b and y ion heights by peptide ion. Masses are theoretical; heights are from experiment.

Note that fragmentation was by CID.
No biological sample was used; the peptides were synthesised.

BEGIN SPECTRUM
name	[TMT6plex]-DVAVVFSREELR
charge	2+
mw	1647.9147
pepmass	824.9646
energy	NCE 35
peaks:
288.203, 17 [y2]
345.197, 10 [b1]
417.246, 5 [y3]
444.266, 7 [b2]
515.303, 10 [b3]
546.288, 2 [y4]
614.371, 10 [b4]
652.870, 100 [y11++]
681.367, 7 [b10++]
702.389, 49 [y5]
713.440, 10 [b5]
737.909, 10 [b11++]
789.421, 2 [y6]
860.508, 5 [b6]
936.490, 2 [y7]
1035.558, 2 [y8]
1103.641, 2 [b8]
1205.664, 2 [y10]
1232.684, 7 [b9]
1304.732, 5 [y11]
1361.726, 27 [b10]
1474.810, 10 [b11]
END SPECTRUM

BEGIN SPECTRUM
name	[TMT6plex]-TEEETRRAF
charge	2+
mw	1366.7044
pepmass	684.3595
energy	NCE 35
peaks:
237.123, 1 [y2]
325.690, 1 [y5++]
331.218, 9 [b1]
390.212, 2 [y6++]
393.224, 28 [y3]
454.733, 8 [y7++]
460.260, 51 [b2]
488.251, 8 [b6++]
519.254, 7 [y8++]
549.326, 14 [y4]
566.301, 59 [b7++]
589.303, 100 [b3]
601.820, 34 [b8++]
650.373, 57 [y5]
718.346, 72 [b4]
779.416, 28 [y6]
819.393, 7 [b5]
908.458, 34 [y7]
975.494, 21 [b6]
1037.501, 3 [y8]
1131.596, 2 [b7]
END SPECTRUM

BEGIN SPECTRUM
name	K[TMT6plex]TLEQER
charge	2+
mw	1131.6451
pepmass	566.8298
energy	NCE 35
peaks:
175.119, 18 [y1]
304.162, 3 [y2]
351.223, 4 [b4++]
388.201, 1 [y6++]
415.253, 13 [b5++]
432.220, 61 [y3]
459.313, 21 [b2]
479.774, 4 [b6++]
561.263, 3 [y4]
572.397, 13 [b3]
674.347, 12 [y5]
701.440, 100 [b4]
775.394, 2 [y6]
829.498, 26 [b5]
958.541, 61 [b6]
END SPECTRUM